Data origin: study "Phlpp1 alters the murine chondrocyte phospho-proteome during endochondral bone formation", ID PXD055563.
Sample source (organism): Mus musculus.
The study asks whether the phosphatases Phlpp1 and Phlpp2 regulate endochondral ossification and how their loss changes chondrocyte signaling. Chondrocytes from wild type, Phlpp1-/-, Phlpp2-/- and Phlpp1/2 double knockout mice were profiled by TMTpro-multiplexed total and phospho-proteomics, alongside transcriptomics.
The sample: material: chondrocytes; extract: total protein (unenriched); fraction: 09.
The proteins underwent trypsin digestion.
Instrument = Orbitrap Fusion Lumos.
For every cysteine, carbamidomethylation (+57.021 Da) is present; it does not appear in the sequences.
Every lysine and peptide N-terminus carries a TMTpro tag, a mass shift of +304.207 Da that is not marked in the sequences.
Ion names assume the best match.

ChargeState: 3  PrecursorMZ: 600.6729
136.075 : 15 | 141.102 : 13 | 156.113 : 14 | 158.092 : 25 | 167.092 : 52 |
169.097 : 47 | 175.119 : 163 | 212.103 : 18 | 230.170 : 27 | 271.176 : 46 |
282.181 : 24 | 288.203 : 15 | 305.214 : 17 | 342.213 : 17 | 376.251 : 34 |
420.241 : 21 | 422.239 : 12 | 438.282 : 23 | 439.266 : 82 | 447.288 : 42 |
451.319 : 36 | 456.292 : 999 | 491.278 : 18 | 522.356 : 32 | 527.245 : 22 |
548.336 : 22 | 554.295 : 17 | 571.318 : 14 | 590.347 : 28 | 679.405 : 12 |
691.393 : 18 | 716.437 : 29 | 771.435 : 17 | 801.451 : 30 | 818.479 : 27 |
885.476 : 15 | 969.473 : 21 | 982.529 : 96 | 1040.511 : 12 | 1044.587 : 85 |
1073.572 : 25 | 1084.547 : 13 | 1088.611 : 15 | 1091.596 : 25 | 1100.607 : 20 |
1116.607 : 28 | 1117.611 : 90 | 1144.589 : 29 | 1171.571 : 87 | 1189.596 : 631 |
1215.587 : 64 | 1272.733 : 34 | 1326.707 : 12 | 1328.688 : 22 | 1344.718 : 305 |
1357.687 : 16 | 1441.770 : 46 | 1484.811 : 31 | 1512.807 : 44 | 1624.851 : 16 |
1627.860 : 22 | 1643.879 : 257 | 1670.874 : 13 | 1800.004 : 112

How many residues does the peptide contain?
Its length is 14 residues.

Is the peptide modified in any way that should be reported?
Nope.

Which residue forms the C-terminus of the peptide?
Arginine (R)

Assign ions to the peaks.
141.102 -> int(PA-CO), 158.092 -> y1-NH3, 169.097 -> int(PA), 175.119 -> y1, 212.103 -> int(PN), 271.176 -> y2-NH3, 282.181 -> int(PAL), 288.203 -> y2, 305.214 -> cleaved tag, 342.213 -> y3-NH3, 376.251 -> b1, 438.282 -> y4-H2O, 439.266 -> y4-NH3, 447.288 -> b2, 456.292 -> y4, 527.245 -> int(PNSID), 548.336 -> b3, 554.295 -> y5-NH3, 571.318 -> y5, 771.435 -> y7, 801.451 -> b5-NH3, 818.479 -> b5, 885.476 -> y8, 982.529 -> y9, 1088.611 -> a8, 1116.607 -> b8, 1326.707 -> b10-H2O, 1344.718 -> b10, 1441.770 -> b11, 1484.811 -> a12, 1512.807 -> b12, 1800.004 -> parent

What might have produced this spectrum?
- AATNRPNSIDPALR, probability 99%

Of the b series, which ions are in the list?
b1, b2, b3, b5, b8, b10, b11 and b12.

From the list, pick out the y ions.
y1, y2, y4, y5, y7, y8 and y9.

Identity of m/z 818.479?
The signal at m/z 818.479 corresponds to b5, namely the first 5 residues (AATNR), charge 1+.

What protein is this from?
Transitional endoplasmic reticulum ATPase (Vcp, Q01853), residues 345 to 358.